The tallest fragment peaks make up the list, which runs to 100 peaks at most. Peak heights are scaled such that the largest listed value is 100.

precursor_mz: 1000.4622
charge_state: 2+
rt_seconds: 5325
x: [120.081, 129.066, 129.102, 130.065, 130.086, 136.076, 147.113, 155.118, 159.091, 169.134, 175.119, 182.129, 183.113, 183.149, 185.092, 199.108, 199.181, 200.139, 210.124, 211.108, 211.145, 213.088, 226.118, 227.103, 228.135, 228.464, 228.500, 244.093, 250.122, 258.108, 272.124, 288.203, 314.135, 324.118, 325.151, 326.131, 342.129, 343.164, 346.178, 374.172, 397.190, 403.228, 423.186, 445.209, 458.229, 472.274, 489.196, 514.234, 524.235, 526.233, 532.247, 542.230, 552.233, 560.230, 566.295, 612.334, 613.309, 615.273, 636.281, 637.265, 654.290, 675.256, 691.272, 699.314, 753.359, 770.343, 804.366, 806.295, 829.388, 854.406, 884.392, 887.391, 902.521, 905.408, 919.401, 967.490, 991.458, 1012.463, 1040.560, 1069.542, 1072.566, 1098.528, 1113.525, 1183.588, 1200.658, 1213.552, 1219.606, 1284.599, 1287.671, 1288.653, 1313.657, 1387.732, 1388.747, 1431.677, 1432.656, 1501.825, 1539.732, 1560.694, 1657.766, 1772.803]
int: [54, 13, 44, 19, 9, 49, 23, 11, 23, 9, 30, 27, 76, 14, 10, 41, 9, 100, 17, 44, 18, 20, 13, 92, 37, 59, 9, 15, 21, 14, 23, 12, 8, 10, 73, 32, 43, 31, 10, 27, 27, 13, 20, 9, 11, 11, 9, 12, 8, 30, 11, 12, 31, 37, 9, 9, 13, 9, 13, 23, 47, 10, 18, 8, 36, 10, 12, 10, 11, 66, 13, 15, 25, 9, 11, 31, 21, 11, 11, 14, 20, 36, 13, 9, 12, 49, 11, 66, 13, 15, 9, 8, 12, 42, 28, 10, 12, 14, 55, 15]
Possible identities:
1) QVDPEFADMITVQEFCK (prob. 0.99)
Mods: none; Elemental formula: C88H134N20O29S2; Precursor error: +1.6 ppm; Bond coverage: 15 of 16; Species: Homo sapiens; Observed mass: 1998.910 Da
Fragment assignments:
* 120.081 = imm. F
* 129.102 = y_1-H2O
* 130.086 = y_1-NH3
* 147.113 = y_1
* 185.092 = int DP-CO
* 199.108 = int PE-CO
* 200.139 = a_2
* 210.124 = b_2-H2O
* 211.108 = b_2-NH3
* 213.088 = int DP
* 227.103 = int PE
* 228.135 = b_2
* 250.122 = y_2
* 258.108 = int QE
* 324.118 = int DPE-H2O
* 325.151 = b_3-H2O
* 326.131 = b_3-NH3
* 342.129 = int DPE
* 343.164 = b_3
* 346.178 = int MIT
* 374.172 = int PEF
* 397.190 = y_3
* 423.186 = b_4-NH3
* 445.209 = int PEFA
* 489.196 = int DPEF
* 526.233 = y_4
* 552.233 = b_5-NH3
* 636.281 = y_5-H2O
* 637.265 = y_5-NH3
* 654.290 = y_5
* 691.272 = int PEFADM
* 753.359 = y_6
* 770.343 = b_7-NH3
* 829.388 = y_14++
* 854.406 = y_7
* 884.392 = b_8-H2O
* 967.490 = y_8
* 991.458 = prec-H2O++
* 1098.528 = y_9
* 1213.552 = y_10
* 1284.599 = y_11
* 1431.677 = y_12
* 1560.694 = y_13
* 1657.766 = y_14
* 1772.803 = y_15

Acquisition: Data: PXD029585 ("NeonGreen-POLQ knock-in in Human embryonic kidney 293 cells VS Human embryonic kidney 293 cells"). Taxonomy: Homo sapiens. The sample: strain: HEK-293T; material: nuclear extract; extract: mNeonGreen-Trap immunoprecipitation. The peptides come from proteins digested with trypsin. Run on Orbitrap Exploris 480, fragmented with HCD.